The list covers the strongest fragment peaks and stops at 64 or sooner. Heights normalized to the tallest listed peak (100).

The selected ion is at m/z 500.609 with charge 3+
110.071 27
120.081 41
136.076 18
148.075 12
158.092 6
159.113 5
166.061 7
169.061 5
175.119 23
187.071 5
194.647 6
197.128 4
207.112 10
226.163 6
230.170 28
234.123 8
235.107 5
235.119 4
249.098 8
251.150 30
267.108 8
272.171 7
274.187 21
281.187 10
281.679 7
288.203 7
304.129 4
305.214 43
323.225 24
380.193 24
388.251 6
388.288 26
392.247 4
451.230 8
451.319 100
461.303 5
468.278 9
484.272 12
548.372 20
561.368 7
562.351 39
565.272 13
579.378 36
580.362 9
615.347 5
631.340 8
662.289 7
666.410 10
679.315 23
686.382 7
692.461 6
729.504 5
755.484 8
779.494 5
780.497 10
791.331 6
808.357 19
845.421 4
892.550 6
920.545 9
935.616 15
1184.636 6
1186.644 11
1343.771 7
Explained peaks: 451.319 y1 +K(tmtpro), 226.163 y1^2, 579.378 y2 +Q, 692.461 y3 +L, 468.278 y5^2 +NE, 251.150 b2 +LH, 380.193 b3 +E, 451.230 b4 +A, 565.272 b5 +N, 679.315 b6 +N, 808.357 b7 +E, 561.368 y2-H2O, 562.351 y2-NH3, 281.679 y2-NH3^2, 662.289 b6-NH3, 791.331 b7-NH3, 249.098 HE-H2O internal, 267.108 HE internal, 110.071 imm. H, 305.214 intact tag
Putative peptide: LHEANNELQK(tmtpro)
Confidence: 0.99
Mods: a TMTpro tag on K10 | Monoisotopic mass: 1498.8064 Da | Matched intensity: 48% | Cleavages seen: 8 of 9 | Protein match: Protein Hook homolog 3 (Hook3, Q8BUK6) | Position in protein: 555-564 | Taxon: Mus musculus | Neutral mass: 1498.805 Da | Residues the ladder does not order: L1-H2

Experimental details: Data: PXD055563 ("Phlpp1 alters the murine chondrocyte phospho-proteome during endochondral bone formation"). Origin (species): Mus musculus. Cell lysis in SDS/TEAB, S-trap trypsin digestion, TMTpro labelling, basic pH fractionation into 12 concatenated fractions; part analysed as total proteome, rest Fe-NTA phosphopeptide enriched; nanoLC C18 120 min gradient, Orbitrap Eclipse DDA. Conditions of this sample: material: chondrocytes; extract: total protein (unenriched); fraction: 04. The proteins had been digested by trypsin.